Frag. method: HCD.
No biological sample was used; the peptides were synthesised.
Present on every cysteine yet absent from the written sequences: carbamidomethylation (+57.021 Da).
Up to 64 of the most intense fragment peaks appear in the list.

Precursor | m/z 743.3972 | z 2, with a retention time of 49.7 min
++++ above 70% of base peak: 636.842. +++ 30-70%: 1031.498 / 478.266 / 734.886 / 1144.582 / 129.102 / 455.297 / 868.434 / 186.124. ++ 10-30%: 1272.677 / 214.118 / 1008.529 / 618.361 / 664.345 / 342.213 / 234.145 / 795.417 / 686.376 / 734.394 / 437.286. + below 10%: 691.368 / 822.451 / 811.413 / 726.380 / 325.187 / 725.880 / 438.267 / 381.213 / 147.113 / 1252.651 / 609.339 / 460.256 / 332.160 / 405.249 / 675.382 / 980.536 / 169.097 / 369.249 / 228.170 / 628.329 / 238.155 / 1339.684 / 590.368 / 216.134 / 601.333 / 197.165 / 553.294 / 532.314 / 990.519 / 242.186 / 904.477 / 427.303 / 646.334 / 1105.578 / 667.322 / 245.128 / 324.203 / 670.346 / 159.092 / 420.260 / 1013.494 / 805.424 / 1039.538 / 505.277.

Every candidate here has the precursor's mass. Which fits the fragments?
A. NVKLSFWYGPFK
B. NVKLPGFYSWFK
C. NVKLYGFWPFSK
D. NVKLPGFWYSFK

C

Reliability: 99%
Ions assigned:
y1-H2O	129.102
y1	147.113
immonium W	159.092
a2	186.124
b2	214.118
y2-H2O	216.134
int VK	228.170
y2	234.145
int KL	242.186
int PF	245.128
b3-H2O	324.203
b3-NH3	325.187
int PFS	332.160
b3	342.213
y3	381.213
int KLY	405.249
a4	427.303
b4-H2O	437.286
b4-NH3	438.267
b4	455.297
y4-H2O	460.256
y4	478.266
b9++	553.294
a5	590.368
b5-NH3	601.333
b5	618.361
y10-NH3++	628.329
y10++	636.842
y5-H2O	646.334
y5	664.345
b11++	670.346
b6	675.382
y11++	686.376
parent-H2O++	734.394
parent-NH3++	734.886
b7-NH3	805.424
y6	811.413
b7	822.451
y7	868.434
a8	980.536
b8-H2O	990.519
b8	1008.529
y8-H2O	1013.494
y8	1031.498
b9	1105.578
y9	1144.582
b10	1252.651
y10	1272.677
b11	1339.684